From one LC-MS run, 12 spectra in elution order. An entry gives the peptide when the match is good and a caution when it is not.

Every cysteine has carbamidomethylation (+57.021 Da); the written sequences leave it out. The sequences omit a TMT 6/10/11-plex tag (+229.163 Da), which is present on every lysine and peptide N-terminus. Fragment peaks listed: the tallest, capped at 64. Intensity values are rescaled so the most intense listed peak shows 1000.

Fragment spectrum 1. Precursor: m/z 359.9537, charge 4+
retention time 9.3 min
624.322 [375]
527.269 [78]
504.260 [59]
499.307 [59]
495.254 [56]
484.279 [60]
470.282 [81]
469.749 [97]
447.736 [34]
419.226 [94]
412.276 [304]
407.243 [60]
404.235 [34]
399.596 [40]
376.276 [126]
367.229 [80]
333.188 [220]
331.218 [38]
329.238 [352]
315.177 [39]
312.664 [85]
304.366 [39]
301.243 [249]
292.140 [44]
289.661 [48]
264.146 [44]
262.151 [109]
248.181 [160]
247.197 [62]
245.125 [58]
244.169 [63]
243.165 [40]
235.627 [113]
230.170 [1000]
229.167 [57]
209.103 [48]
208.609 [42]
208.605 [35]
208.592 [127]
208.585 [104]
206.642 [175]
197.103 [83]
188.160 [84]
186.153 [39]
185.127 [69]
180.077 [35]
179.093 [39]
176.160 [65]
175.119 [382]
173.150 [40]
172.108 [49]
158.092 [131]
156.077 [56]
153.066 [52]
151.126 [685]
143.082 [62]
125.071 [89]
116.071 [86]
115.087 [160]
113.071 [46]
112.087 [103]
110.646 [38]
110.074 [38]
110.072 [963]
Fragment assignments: Imm-H at 110.072 | Imm-R-NH3 at 112.087 | y1-NH3 at 158.092 | y1 at 175.119 | internal HA at 209.103 | cleaved tag at 230.170 | y4++ at 235.627 | y2-NH3 at 245.125 | y2 at 262.151 | internal PGH at 292.140 | a1 at 301.243 | y6++ at 312.664 | y3-H2O at 315.177 | b1 at 329.238 | y3 at 333.188 | b6++ at 407.243 | b2 at 412.276 | y8++ at 419.226 | y9++ at 469.749 | b8++ at 484.279 | b3 at 499.307 | y10-H2O++ at 504.260 | y5 at 527.269 | y6 at 624.322
Call: VT[-18.0106]STGRPGHASR, probability 0.45; alternatively VTS[-18.0106]TGRPGHASR, probability 0.40

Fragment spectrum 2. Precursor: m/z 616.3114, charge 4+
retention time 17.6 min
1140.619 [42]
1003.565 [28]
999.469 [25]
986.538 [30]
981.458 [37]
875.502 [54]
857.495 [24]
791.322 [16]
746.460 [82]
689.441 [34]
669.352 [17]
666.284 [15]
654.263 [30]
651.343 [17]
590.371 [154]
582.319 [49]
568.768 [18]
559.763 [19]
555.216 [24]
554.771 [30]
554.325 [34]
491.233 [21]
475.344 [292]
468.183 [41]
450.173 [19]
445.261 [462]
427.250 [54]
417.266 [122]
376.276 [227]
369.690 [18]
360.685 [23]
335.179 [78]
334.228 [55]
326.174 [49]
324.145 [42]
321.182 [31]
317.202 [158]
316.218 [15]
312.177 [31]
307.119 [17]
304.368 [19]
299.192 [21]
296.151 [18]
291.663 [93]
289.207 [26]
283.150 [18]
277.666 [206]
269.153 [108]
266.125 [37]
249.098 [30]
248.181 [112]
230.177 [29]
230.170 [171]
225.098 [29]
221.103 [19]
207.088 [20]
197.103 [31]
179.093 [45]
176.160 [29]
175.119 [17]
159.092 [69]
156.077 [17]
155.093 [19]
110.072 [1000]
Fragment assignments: Imm-H at 110.072 | Imm-W at 159.092 | internal HS-CO at 197.103 | internal HS-H2O at 207.088 | internal HS at 225.098 | cleaved tag at 230.170 | internal QH at 266.125 | b3-NH3++ at 283.150 | a1 at 289.207 | b3++ at 291.663 | internal HW-CO at 296.151 | b1 at 317.202 | internal HW at 324.145 | b4-H2O++ at 326.174 | b4++ at 335.179 | b5-H2O++ at 360.685 | b5++ at 369.690 | y1 at 376.276 | a2 at 417.266 | b2-H2O at 427.250 | b2 at 445.261 | y2 at 475.344 | b8-H2O++ at 491.233 | a3 at 554.325 | b9-H2O++ at 559.763 | b9++ at 568.768 | b3 at 582.319 | y3 at 590.371 | b4-H2O at 651.343 | b4 at 669.352 | y4 at 689.441 | y5 at 746.460 | y6-H2O at 857.495 | y6 at 875.502 | b8-H2O at 981.458 | y7-NH3 at 986.538 | b8 at 999.469 | y7 at 1003.565 | y8 at 1140.619
Call: SQHSS[-18.0106]SSSHWHQEGVDVK, probability 0.55; alternatively SQHSSS[-18.0106]SSHWHQEGVDVK, probability 0.10; alternatively SQHSSSS[-18.0106]SHWHQEGVDVK, probability 0.10; alternatively SQHSSSSS[-18.0106]HWHQEGVDVK, probability 0.10

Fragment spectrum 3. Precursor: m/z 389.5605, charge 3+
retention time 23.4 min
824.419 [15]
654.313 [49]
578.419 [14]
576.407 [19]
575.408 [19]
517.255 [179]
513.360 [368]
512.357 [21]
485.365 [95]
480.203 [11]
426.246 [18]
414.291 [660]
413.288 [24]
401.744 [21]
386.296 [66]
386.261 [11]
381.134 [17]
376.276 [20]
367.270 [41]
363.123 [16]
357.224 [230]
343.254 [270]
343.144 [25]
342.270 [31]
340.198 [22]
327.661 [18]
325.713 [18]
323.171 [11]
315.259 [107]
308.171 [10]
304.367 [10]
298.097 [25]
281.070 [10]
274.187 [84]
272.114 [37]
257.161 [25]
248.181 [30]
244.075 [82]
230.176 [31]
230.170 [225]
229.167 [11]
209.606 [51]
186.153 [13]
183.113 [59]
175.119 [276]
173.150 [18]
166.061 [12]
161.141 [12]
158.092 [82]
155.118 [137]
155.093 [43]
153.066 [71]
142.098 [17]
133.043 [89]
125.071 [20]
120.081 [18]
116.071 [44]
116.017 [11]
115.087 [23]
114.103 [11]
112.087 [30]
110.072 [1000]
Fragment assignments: Imm-H at 110.072 | Imm-R-NH3 at 112.087 | Imm-C(cam) at 133.043 | internal T[-18.0106]V-CO at 155.118 | y1-NH3 at 158.092 | y1 at 175.119 | internal T[-18.0106]V at 183.113 | cleaved tag at 230.170 | internal CT[-18.0106] at 244.075 | y2-NH3 at 257.161 | y2 at 274.187 | internal HC at 298.097 | internal AVH at 308.171 | a1 at 315.259 | b4++ at 325.713 | y5++ at 327.661 | y3-NH3 at 340.198 | internal CT[-18.0106]V at 343.144 | b1 at 343.254 | y3 at 357.224 | internal HCT[-18.0106]-H2O at 363.123 | internal HCT[-18.0106] at 381.134 | a2 at 386.296 | b2 at 414.291 | internal VHCT[-18.0106] at 480.203 | a3 at 485.365 | b3 at 513.360 | y4 at 517.255 | y5 at 654.313 | y7 at 824.419
Call: IAVHCT[-18.0106]VR, probability 0.90
Elemental formula: C48[13C]4H88N15[15N]O12S

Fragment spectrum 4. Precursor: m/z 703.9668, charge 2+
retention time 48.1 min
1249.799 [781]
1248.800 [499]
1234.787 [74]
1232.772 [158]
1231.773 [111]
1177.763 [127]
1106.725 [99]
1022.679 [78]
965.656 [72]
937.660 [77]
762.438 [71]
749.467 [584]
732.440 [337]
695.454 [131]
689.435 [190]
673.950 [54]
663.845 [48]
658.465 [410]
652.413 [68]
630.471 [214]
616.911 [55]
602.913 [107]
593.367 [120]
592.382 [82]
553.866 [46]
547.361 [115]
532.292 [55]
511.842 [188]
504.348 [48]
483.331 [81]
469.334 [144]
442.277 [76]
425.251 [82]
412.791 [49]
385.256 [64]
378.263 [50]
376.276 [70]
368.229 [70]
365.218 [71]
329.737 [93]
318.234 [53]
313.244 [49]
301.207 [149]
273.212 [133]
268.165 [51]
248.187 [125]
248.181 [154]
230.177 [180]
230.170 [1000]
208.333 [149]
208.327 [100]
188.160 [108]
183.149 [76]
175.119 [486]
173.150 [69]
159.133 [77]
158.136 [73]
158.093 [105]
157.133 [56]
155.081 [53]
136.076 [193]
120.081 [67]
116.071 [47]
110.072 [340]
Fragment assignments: y1-NH3 at 158.093 | y1 at 175.119 | cleaved tag at 230.170 | internal PLG at 268.165 | a1 at 273.212 | b1 at 301.207 | internal PPLG at 365.218 | y3-NH3 at 368.229 | y3 at 385.256 | y4-NH3 at 425.251 | y4 at 442.277 | b5++ at 483.331 | b6++ at 511.842 | y8++ at 553.866 | b8++ at 616.911 | a2 at 630.471 | y6 at 652.413 | b2 at 658.465 | p-NH3++ at 695.454 | y7-NH3 at 732.440 | y7 at 749.467 | a5 at 937.660 | b5 at 965.656 | b6 at 1022.679 | y8 at 1106.725
Call: AKPPLGPLR, probability 0.99
Elemental formula: C60[13C]8H117N15[15N]2O14

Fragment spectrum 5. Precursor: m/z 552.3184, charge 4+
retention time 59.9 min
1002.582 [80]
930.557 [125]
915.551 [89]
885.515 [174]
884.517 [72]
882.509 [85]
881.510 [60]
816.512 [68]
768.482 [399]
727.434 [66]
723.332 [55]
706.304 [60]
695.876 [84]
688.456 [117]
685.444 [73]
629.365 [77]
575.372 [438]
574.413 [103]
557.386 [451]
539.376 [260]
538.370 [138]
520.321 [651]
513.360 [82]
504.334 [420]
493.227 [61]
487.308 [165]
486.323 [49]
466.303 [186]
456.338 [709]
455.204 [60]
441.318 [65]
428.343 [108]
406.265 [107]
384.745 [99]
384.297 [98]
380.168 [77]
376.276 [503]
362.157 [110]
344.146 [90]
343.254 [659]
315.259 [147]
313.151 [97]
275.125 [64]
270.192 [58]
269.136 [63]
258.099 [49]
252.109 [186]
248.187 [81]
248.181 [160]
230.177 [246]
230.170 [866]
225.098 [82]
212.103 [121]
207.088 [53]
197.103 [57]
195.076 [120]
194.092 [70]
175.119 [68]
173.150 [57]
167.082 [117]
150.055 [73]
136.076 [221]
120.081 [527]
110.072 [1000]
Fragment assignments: Imm-H at 110.072 | Imm-F at 120.081 | internal QT[-18.0106]-H2O at 194.092 | internal SH-CO at 197.103 | internal SH-H2O at 207.088 | internal QT[-18.0106] at 212.103 | internal SH at 225.098 | cleaved tag at 230.170 | internal HN at 252.109 | internal HH at 275.125 | internal TQT[-18.0106] at 313.151 | a1 at 315.259 | b1 at 343.254 | internal SHH-H2O at 344.146 | internal SHH at 362.157 | y1 at 376.276 | internal HNQ at 380.168 | a2 at 428.343 | internal T[-18.0106]FSH at 455.204 | b2 at 456.338 | y2-H2O at 486.323 | y2-NH3 at 487.308 | y2 at 504.334 | b3-H2O at 539.376 | b3 at 557.386 | y3 at 575.372 | b4 at 685.444 | y4 at 688.456 | b10++ at 695.876 | b5 at 768.482 | y5 at 816.512 | b6 at 915.551 | y6 at 930.557 | b7 at 1002.582
Call: LITQT[-18.0106]FSHHNQLAQK, probability 0.70; alternatively LITQTFS[-18.0106]HHNQLAQK, probability 0.15

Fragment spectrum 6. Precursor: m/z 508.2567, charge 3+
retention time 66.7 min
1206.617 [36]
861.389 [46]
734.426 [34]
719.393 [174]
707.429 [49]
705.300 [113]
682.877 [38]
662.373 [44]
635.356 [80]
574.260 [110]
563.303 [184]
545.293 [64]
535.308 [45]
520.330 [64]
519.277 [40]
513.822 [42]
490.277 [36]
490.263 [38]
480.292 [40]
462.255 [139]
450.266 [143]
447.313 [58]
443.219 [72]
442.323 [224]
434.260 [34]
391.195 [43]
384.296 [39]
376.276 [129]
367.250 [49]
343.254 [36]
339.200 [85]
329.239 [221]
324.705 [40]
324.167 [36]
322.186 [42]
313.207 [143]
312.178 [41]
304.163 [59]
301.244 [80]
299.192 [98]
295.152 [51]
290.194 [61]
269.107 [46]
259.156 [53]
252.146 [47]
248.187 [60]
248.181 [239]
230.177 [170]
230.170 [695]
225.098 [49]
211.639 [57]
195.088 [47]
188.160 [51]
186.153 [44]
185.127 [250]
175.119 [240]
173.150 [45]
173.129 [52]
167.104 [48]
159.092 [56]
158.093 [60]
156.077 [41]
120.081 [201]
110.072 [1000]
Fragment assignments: Imm-H at 110.072 | y1-NH3 at 158.093 | y1 at 175.119 | cleaved tag at 230.170 | y2-NH3 at 295.152 | b1 at 299.192 | y2 at 312.178 | a2 at 434.260 | y3 at 443.219 | b2 at 462.255 | a3 at 535.308 | b3-H2O at 545.293 | b3 at 563.303 | y4 at 574.260 | b4 at 662.373 | y5 at 705.300 | b5 at 719.393 | y7 at 861.389
Call: S[-18.0106]YTVGVMMMHR, probability 0.90
Elemental formula: C63[13C]4H108N17[15N]O16S3

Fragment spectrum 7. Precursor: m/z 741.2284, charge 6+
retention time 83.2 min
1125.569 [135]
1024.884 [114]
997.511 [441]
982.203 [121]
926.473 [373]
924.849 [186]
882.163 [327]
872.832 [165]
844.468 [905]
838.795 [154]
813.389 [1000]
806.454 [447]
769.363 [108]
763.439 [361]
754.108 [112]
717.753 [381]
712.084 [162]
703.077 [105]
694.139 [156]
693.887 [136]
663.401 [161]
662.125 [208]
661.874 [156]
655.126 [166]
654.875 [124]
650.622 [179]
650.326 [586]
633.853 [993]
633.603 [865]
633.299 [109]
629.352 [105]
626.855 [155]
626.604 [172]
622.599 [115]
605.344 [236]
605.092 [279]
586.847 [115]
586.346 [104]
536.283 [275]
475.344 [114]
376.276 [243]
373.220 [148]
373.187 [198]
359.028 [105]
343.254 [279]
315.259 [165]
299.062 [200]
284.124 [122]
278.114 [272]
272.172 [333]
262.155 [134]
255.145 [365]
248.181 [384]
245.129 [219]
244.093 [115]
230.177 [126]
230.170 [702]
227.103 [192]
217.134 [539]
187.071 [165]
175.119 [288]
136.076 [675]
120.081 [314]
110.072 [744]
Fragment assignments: Imm-H at 110.072 | Imm-F at 120.081 | Imm-Y at 136.076 | y1 at 175.119 | internal GE at 187.071 | internal PF-CO at 217.134 | internal EP at 227.103 | cleaved tag at 230.170 | internal EN at 244.093 | internal PF at 245.129 | y2-NH3 at 255.145 | y2 at 272.172 | internal YN at 278.114 | internal GEP at 284.124 | a1 at 315.259 | b1 at 343.254 | internal PFQ at 373.187 | y3 at 373.220 | y4 at 536.283 | y5-NH3 at 633.299 | y5 at 650.326 | b8++ at 663.401 | b15+++ at 717.753 | b16+++ at 763.439 | b17+++ at 806.454 | y6 at 813.389 | b18+++ at 844.468 | b19+++ at 882.163 | b20+++ at 924.849 | y7 at 926.473 | y8 at 997.511 | b24+++ at 1024.884 | y9 at 1125.569
Call: IHSLSSNKPQRPVFTHENIQGGGEPFQALYNYTPR as its M+1 isotope, probability 0.98
Elemental formula: C194[13C]8H308N54[15N]2O57

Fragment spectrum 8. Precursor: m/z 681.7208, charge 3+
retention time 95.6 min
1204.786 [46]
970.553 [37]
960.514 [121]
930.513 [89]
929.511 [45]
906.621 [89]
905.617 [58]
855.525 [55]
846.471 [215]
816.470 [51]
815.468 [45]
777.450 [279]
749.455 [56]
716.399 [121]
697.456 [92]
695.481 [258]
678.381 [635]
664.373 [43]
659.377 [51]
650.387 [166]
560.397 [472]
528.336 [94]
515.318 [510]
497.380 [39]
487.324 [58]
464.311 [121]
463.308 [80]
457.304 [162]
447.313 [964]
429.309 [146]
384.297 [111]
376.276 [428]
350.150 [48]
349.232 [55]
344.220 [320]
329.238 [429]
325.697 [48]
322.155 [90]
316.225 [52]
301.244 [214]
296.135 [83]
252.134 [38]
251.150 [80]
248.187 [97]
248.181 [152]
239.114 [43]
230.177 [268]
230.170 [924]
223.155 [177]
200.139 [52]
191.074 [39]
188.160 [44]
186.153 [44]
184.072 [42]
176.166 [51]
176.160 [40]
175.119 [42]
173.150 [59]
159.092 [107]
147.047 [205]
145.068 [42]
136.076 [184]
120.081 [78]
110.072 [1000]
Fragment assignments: Imm-H at 110.072 | Imm-Y at 136.076 | Imm-W at 159.092 | internal S[-18.0106]N at 184.072 | internal HI-CO at 223.155 | cleaved tag at 230.170 | internal TH at 239.114 | internal HI at 251.150 | internal GTH at 296.135 | a1 at 301.244 | internal WY-CO at 322.155 | b1 at 329.238 | y4++ at 349.232 | internal WY at 350.150 | y1 at 376.276 | y2 at 447.313 | a2 at 487.324 | b2 at 515.318 | y3 at 560.397 | a3 at 650.387 | b3 at 678.381 | y4 at 697.456 | a4 at 749.455 | b4 at 777.450 | b5 at 846.471 | y6 at 855.525 | b6 at 960.514 | y7 at 970.553
Call: VWYVS[-18.0106]NIDGTHIAK, probability 0.85
Elemental formula: C90[13C]8H149N21[15N]2O24

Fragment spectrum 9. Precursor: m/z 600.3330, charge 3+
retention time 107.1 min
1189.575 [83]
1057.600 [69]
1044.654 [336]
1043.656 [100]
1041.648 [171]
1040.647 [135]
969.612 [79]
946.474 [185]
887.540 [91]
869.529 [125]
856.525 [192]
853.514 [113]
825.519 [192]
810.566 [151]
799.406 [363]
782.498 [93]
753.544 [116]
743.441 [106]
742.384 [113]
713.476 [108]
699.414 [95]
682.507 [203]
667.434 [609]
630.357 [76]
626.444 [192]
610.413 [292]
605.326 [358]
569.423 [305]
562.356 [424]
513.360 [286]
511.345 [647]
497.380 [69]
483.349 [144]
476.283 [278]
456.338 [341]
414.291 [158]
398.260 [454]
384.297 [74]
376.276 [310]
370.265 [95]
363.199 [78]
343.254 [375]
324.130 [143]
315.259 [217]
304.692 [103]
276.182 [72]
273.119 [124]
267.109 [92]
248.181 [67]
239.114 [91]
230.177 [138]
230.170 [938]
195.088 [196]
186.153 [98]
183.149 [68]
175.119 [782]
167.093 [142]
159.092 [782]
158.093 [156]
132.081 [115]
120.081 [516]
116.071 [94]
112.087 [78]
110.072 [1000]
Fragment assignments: Imm-H at 110.072 | Imm-R-NH3 at 112.087 | Imm-F at 120.081 | y1-NH3 at 158.093 | Imm-W at 159.092 | internal GH-CO at 167.093 | y1 at 175.119 | internal GH at 195.088 | cleaved tag at 230.170 | internal HE-CO at 239.114 | internal HE at 267.109 | internal GHE at 324.130 | y3 at 363.199 | a2 at 370.265 | b2 at 398.260 | y4 at 476.283 | a3 at 483.349 | b3 at 511.345 | y5 at 605.326 | b4 at 610.413 | b5 at 667.434 | y6 at 742.384 | y7 at 799.406 | a6 at 825.519 | b6 at 853.514 | y8 at 946.474 | b8 at 1057.600 | y10 at 1189.575
Call: PALVGWFGHELSTR, probability 0.99
Elemental formula: C81[13C]4H128N21[15N]O21

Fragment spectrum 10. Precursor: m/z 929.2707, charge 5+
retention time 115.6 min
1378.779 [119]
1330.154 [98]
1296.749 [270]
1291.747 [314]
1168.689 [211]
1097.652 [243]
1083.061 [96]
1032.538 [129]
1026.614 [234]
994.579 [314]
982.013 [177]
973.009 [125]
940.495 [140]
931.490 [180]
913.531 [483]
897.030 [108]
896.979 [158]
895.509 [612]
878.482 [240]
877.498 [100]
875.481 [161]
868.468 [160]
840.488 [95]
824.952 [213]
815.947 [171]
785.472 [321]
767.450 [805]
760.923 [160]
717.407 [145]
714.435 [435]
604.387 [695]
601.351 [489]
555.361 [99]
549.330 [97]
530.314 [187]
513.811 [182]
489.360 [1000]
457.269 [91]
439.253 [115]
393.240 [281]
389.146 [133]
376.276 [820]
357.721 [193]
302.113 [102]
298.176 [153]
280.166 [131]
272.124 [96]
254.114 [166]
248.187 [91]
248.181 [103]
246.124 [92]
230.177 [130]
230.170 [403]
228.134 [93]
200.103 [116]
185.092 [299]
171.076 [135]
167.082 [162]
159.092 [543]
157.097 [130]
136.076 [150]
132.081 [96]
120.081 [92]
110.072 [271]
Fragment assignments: Imm-H at 110.072 | Imm-Y at 136.076 | internal SP-CO at 157.097 | Imm-W at 159.092 | internal SP-H2O at 167.082 | internal SP at 185.092 | internal AQ at 200.103 | internal VQ at 228.134 | cleaved tag at 230.170 | internal SPS-H2O at 254.114 | internal SPS at 272.124 | internal PSL-H2O at 280.166 | internal PSL at 298.176 | internal WD at 302.113 | y1 at 376.276 | internal SWD at 389.146 | y5-H2O++ at 439.253 | y2 at 489.360 | b3 at 530.314 | b4 at 601.351 | y3 at 604.387 | b5 at 714.435 | b12++ at 717.407 | b13++ at 760.923 | y4 at 767.450 | b6 at 785.472 | b14-H2O++ at 815.947 | b14++ at 824.952 | b15++ at 868.468 | y5-H2O at 877.498 | y5-NH3 at 878.482 | y5 at 895.509 | b16++ at 896.979 | b7 at 913.531 | b17-H2O++ at 931.490 | b17++ at 940.495 | b18-H2O++ at 982.013 | y6 at 994.579 | b8 at 1026.614 | b19-H2O++ at 1032.538 | b20-H2O++ at 1083.061 | b9 at 1097.652 | b10 at 1168.689 | y9 at 1291.747 | b11 at 1296.749 | y10 at 1378.779
Call: TAQALAQLAAQHSQSGSTTTSSWDMGSTTQSPSLVQYDLK as its M+1 isotope, probability 0.99
Elemental formula: C192[13C]8H320N52[15N]2O70S

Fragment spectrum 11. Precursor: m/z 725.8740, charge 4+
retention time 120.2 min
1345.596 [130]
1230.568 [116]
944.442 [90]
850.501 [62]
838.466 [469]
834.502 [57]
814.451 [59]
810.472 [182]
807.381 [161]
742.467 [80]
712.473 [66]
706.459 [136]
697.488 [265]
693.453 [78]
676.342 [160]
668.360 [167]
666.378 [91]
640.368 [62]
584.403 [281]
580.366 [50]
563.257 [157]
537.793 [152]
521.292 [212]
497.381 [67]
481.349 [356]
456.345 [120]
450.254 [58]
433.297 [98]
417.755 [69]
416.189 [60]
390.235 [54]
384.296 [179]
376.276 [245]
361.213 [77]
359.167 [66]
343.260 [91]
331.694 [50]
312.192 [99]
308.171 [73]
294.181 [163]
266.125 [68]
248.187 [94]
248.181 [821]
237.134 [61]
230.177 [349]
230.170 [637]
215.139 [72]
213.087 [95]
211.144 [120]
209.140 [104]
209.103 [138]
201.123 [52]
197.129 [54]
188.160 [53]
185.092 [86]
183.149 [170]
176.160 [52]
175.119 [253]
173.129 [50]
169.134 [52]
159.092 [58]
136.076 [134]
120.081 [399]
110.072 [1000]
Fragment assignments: Imm-H at 110.072 | Imm-F at 120.081 | Imm-Y at 136.076 | y1 at 175.119 | cleaved tag at 230.170 | internal PIT-H2O at 294.181 | internal VAH at 308.171 | internal PIT at 312.192 | y3 at 359.167 | y4 at 416.189 | b2 at 450.254 | b3 at 521.292 | y5 at 563.257 | a4 at 640.368 | b4 at 668.360 | y6 at 676.342 | y7 at 807.381 | a6 at 810.472 | b6 at 838.466 | y8 at 944.442 | y11 at 1230.568 | y12 at 1345.596
Call: YGAFGLPITVAHVDGQTHMLFGS[-18.0106]DR, probability 0.80; alternatively YGAFGLPITVAHVDGQTHMLFGSD[-18.0106]R, probability 0.10

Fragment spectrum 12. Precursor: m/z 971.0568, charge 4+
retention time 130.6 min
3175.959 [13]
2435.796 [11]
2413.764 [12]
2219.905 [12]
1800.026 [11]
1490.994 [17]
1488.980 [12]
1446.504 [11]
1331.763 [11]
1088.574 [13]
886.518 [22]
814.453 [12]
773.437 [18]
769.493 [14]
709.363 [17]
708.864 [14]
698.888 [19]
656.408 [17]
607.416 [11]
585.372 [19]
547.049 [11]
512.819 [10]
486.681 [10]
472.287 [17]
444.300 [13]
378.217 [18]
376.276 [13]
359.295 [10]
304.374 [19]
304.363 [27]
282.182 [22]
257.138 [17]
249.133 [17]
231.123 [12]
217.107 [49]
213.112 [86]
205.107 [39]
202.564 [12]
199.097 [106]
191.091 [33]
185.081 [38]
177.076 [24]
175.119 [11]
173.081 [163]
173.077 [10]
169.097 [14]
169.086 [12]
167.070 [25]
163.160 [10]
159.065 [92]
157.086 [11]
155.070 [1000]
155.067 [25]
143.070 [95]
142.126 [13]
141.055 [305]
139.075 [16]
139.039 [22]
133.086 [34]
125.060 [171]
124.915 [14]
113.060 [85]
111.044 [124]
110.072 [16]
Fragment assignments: y1 at 175.119 | b2 at 444.300 | y4 at 472.287 | y5 at 585.372 | y6 at 656.408 | y7 at 769.493 | b5 at 773.437 | b6 at 886.518 | b8 at 1088.574 | y14 at 1488.980
Call: LTNTNISDAQEMETVWTILPAIILVLIALPSLR as its M+3 isotope, probability 0.90
Elemental formula: C174[13C]4H298N41[15N]O51S

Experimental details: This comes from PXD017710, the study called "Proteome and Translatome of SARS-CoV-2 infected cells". Species of origin: Homo sapiens. Experimental condition: run type: fraction series; material: cells; fraction: 8. Protease for the digest: trypsin. Acquisition: HCD on Q Exactive HF.